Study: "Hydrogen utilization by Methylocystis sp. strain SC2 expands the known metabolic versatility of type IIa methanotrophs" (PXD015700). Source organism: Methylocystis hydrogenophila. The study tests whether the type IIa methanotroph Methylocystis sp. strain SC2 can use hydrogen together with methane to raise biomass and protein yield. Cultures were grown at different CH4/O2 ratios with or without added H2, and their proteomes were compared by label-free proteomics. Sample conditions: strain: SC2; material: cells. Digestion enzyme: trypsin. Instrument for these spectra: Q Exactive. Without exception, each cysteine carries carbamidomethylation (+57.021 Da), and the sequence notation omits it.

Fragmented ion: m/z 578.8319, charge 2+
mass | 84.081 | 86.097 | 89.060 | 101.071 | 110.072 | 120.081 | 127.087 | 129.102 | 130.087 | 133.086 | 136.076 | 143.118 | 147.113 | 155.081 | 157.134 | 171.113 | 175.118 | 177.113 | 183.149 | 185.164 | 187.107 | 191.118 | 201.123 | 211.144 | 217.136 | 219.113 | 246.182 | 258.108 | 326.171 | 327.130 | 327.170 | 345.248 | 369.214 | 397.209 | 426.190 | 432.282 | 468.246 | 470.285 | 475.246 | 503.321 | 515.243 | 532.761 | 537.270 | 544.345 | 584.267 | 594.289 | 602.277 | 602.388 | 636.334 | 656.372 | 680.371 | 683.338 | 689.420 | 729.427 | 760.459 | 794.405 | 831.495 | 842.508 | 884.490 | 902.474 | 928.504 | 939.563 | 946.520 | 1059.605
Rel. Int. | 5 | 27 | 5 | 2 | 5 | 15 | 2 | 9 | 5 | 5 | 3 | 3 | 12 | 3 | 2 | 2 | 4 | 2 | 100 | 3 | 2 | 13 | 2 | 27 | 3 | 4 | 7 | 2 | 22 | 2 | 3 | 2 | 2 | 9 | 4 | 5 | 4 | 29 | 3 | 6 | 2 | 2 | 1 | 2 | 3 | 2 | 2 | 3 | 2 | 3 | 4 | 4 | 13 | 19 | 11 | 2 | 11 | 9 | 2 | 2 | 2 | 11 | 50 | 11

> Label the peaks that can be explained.
147.11 (y1); 246.18 (y2); 345.25 (y3); 432.28 (y4); 503.32 (y5); 602.39 (y6); 689.42 (y7); 760.46 (y8); 831.50 (y9); 946.52 (y10); 1059.61 (y11); 211.14 (b2); 326.17 (b3); 397.21 (b4); 468.25 (b5); 129.10 (y1-H2O); 130.09 (y1-NH3); 928.50 (y10-H2O); 537.27 (b6-H2O); 636.33 (b7-H2O); 794.41 (b9-H2O); 183.15 (a2); 369.21 (a4); 143.12 (int(VA-CO)); 171.11 (int(VA)); 187.11 (int(SV)); 258.11 (int(DAA)); 84.08 (imm K-NH3); 86.10 (imm L/I)

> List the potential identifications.
PIDAASVASVVK
Certainty: 99%
Other possibilities: none close